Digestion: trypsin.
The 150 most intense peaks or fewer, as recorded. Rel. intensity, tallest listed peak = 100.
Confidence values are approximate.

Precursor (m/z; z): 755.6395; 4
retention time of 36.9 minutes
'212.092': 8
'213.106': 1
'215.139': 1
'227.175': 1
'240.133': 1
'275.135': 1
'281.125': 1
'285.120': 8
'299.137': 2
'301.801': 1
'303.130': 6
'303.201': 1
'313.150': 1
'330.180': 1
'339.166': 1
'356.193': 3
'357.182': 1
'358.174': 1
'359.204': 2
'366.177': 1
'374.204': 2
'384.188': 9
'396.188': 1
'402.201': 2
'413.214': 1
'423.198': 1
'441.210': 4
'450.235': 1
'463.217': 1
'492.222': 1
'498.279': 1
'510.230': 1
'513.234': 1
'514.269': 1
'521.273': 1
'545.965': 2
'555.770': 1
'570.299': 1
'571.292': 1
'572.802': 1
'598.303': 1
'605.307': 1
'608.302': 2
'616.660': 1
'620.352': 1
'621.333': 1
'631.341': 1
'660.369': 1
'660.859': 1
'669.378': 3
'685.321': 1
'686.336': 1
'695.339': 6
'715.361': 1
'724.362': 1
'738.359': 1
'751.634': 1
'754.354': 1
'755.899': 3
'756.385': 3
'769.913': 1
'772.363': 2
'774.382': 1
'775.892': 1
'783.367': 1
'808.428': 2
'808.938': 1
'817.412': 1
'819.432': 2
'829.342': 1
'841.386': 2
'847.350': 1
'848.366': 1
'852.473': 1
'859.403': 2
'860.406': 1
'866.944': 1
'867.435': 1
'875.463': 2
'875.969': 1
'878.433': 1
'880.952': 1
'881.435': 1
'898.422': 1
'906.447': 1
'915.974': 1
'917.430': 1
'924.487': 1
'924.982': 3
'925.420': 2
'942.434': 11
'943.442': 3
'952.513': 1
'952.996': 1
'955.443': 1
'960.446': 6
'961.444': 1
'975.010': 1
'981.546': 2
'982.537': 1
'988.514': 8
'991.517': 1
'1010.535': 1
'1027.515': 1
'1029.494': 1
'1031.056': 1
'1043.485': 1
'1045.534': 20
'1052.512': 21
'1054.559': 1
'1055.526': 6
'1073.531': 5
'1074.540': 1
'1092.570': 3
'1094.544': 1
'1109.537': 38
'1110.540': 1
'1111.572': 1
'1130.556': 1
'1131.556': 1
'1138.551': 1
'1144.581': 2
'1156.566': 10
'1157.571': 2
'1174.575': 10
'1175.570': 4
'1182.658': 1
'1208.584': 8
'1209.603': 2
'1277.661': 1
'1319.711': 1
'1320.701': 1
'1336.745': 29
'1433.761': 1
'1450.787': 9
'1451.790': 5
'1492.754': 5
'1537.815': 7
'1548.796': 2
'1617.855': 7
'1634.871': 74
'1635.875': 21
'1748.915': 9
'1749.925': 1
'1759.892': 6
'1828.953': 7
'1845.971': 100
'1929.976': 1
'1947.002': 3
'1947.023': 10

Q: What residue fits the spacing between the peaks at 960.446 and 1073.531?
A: With a residue mass of 113.084, leucine or isoleucine (L/I) matches the gap of 113.085.

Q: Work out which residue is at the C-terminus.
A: It is arginine (R).

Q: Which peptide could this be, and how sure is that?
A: LLM(ox)SHSSSTITPNPSNPNQQLQIRPSR 99%

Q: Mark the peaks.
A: y16 = 1845.971, y14 = 1634.871, y11 = 1336.745, y14 13C = 1635.875, a10 = 1045.534, b9-H2O = 942.434, y17 = 1947.023, b11-H2O = 1156.566, b11 = 1174.575, y15 = 1748.915, y12 = 1450.787, y16-NH3 = 1828.953, y13 = 1537.815, y14-NH3 = 1617.855, b10-H2O = 1055.526, b9 = 960.446, b10 = 1073.531, y12 13C = 1451.790, b11 13C = 1175.570, b9-H2O 13C = 943.442, y3 = 359.204, b8 = 859.403, b11-H2O 13C = 1157.571, int NPS = 299.137, b8-H2O = 841.386, b7 = 772.363, b8 13C = 860.406, int NPS-H2O = 281.125, y15 13C = 1749.925, y17-NH3 = 1929.976, b5 = 598.303, int TI = 215.139, b10 13C = 1074.540, y10^2 = 620.352, y12-NH3 = 1433.761, b2 = 227.175, y11-NH3 = 1319.711, b6-CH4SO = 621.333, int PNPSN = 510.230, b9 13C = 961.444, int PNPS = 396.188, y4-NH3 = 498.279, y11-NH3^2 = 660.369, int TPN = 313.150

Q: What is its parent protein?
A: Tetraspanin Tsp3 (SMACR_08170, A0A8S8ZIQ6), residues 71 to 97.

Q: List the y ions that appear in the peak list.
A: y3, y10, y11, y12, y13, y14, y15, y16 and y17.